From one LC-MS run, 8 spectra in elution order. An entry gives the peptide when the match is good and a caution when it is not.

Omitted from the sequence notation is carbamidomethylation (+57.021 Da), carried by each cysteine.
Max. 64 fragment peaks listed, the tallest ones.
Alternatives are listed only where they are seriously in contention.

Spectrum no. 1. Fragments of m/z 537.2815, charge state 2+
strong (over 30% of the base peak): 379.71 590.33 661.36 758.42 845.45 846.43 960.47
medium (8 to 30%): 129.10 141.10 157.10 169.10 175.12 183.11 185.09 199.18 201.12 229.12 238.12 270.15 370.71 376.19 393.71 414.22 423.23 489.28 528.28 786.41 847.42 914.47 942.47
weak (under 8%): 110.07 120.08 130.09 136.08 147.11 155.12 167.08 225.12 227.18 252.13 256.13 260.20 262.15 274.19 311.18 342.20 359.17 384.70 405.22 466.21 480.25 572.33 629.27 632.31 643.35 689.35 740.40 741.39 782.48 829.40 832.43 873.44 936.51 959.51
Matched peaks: 147.11 (y(1)), 661.36 (y(6)), 758.42 (y(7)), 379.71 (y(7)++), 845.45 (y(8)), 423.23 (y(8)++), 960.47 (y(9)), 229.12 (b(2)), 129.10 (y(1)-H2O), 130.09 (y(1)-NH3), 643.35 (y(6)-H2O), 740.40 (y(7)-H2O), 741.39 (y(7)-NH3), 370.71 (y(7)-H2O++), 414.22 (y(8)-H2O++), 942.47 (y(9)-H2O), 201.12 (a(2)), 528.28 (p-H2O++), 157.10 (internal SP-CO), 167.08 (internal SP-H2O), 185.09 (internal SP)
Plausible peptides:
* LDSPSRSPSK: fairly confident, 90%
Intensity explained: 53% | Species: Homo sapiens | Stretches of unproven order: S5-S9

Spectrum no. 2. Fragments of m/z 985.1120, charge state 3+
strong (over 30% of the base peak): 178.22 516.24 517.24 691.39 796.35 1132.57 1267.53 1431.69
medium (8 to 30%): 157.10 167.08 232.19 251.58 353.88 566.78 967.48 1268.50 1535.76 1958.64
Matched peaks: nothing assigned
Plausible peptides: no confident match

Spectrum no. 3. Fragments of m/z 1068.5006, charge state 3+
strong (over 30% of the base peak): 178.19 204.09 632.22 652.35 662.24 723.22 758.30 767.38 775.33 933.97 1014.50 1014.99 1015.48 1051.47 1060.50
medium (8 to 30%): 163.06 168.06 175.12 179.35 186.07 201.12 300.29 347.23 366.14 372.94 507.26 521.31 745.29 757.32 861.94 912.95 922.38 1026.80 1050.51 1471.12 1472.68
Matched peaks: nothing assigned
Plausible peptides: no peptide assigned

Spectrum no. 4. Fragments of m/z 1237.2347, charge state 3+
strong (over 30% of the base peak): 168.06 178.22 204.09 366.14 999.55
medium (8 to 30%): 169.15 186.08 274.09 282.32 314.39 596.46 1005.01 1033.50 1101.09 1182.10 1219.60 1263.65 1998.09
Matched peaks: nothing assigned
Plausible peptides: unidentified

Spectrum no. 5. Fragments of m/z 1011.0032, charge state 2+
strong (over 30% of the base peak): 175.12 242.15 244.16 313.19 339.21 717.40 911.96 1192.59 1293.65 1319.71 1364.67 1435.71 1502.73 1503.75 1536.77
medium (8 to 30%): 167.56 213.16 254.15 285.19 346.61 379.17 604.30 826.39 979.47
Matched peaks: nothing assigned
Plausible peptides: unknown
Several fragments fit a peptide of similar m/z: GTGGVDTAATGGVFDISNLDR (2+, m/z 1011.99): 175.12 (y(1)), 1192.59 (y(11)), 1293.65 (y(12)), 1364.67 (y(13)), 1435.71 (y(14)), 1536.77 (y(15))

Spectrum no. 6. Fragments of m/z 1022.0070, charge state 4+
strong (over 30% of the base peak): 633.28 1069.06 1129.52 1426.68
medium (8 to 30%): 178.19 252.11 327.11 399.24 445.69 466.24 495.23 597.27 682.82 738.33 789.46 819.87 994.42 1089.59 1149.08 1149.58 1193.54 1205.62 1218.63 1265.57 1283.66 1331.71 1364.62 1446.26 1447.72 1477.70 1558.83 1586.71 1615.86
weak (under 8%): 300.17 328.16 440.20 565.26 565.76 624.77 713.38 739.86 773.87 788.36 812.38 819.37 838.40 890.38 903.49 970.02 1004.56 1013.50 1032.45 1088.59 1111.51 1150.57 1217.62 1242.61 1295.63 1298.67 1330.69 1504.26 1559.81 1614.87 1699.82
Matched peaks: nothing assigned
Plausible peptides: no confident match

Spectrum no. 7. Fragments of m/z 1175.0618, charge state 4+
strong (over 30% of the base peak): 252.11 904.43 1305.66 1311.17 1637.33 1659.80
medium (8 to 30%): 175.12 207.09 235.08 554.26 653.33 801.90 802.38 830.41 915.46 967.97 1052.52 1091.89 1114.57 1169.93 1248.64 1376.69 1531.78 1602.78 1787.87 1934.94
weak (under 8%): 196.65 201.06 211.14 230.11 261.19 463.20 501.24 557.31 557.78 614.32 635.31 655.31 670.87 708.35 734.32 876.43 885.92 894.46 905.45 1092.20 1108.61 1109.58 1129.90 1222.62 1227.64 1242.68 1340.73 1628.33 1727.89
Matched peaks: nothing assigned
Plausible peptides: no peptide assigned

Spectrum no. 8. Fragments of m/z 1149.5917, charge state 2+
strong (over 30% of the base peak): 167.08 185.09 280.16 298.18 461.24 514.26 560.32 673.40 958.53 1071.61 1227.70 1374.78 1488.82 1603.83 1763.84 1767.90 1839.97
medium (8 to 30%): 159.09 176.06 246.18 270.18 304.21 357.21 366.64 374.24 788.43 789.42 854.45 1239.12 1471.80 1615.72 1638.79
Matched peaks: nothing assigned
Plausible peptides: unassigned

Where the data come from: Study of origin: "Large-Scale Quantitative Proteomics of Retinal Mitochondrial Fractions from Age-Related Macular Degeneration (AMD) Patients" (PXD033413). organism=Homo sapiens. Conditions of this sample: material: retinal pigment epithelium, organelle-enriched fraction; clinical group: early AMD (Minnesota Grading System stage 2). Proteins were proteolysed with trypsin. Note that the instrument was Orbitrap Fusion Lumos.